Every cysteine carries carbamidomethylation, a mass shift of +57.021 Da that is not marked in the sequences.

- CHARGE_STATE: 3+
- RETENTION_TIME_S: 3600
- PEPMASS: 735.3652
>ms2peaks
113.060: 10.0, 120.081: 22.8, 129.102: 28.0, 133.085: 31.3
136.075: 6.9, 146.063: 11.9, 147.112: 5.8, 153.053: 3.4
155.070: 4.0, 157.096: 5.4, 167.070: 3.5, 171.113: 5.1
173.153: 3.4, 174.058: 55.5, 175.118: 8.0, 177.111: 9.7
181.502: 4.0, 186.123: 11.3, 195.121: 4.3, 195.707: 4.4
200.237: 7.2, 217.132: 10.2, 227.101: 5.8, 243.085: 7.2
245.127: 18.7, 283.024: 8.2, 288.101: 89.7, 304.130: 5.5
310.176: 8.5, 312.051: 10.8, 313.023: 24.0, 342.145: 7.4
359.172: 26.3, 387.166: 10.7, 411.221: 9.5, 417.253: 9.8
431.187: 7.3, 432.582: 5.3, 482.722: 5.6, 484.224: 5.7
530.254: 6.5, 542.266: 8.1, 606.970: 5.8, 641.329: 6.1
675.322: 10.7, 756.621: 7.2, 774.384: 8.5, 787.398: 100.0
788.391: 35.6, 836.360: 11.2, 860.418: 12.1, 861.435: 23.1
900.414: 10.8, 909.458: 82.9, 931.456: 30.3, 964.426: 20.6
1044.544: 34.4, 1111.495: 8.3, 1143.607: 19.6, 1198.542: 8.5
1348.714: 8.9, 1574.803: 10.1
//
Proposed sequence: (+42.01)-MNVPFPEGFVIANDVDNKR, 0.99
Precursor error: +0.3 ppm
Intensity explained: 57%
Bond coverage: 11 of 18
Species: Homo sapiens
Precursor neutral mass: 2203.074 Da
Peak labels: 120.08 = F immonium; 146.06 = a1; 174.06 = b1; 175.12 = y1; 217.13 = PF-CO internal; 227.10 = PE internal; 245.13 = PF internal; 288.10 = b2; 359.17 = a3; 387.17 = b3; 417.25 = y3; 431.19 = FPEG internal; 484.22 = b4; 787.40 = y14++; 860.42 = y7; 909.46 = y16++; 931.46 = y8; 1044.54 = y9; 1143.61 = y10

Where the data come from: Origin (species): Homo sapiens. MS/MS fragmentation: HCD.